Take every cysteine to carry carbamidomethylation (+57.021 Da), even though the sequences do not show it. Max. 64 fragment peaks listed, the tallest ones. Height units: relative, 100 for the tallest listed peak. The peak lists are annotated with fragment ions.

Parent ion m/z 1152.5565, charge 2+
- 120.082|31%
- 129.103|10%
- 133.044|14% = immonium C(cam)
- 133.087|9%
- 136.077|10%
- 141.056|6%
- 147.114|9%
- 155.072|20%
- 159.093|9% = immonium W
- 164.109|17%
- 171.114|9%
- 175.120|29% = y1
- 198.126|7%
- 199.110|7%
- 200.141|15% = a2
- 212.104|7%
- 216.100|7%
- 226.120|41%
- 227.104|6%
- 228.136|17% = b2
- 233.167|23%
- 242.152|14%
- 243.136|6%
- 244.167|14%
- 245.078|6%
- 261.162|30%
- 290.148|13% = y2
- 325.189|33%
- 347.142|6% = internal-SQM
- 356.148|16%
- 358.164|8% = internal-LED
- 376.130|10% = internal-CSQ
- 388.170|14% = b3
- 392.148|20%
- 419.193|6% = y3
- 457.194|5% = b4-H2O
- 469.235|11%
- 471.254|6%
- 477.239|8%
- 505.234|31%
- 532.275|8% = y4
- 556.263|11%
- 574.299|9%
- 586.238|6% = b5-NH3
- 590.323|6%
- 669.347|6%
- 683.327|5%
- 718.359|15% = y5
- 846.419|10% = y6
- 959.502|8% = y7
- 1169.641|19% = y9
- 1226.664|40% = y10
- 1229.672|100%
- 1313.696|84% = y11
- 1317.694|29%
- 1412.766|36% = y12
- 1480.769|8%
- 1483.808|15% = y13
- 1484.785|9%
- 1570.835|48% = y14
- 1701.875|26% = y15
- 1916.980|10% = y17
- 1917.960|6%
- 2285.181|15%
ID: NLCSQMSAVSGPLLQWLEDR
Confidence: 0.99
Elemental formula: C98H158N28O32S2
Error: -2.3 ppm
Bond coverage: 16 of 19
Protein match: Lys-63-specific deubiquitinase BRCC36 (BRCC3, P46736)
Location: 271-290
Precursor neutral mass: 2303.098 Da

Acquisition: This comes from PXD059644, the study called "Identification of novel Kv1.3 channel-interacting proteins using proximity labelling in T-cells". The origin of the sample is Homo sapiens. Recorded for this sample: strain: Jurkat clone E6-1; material: cells; medium: RPMI-1640 with 10% FBS. Protein digestion was performed with trypsin. Acquisition was done on Q Exactive. Fragment m/z values are singly charged equivalents where a charge could be assigned, and as recorded otherwise.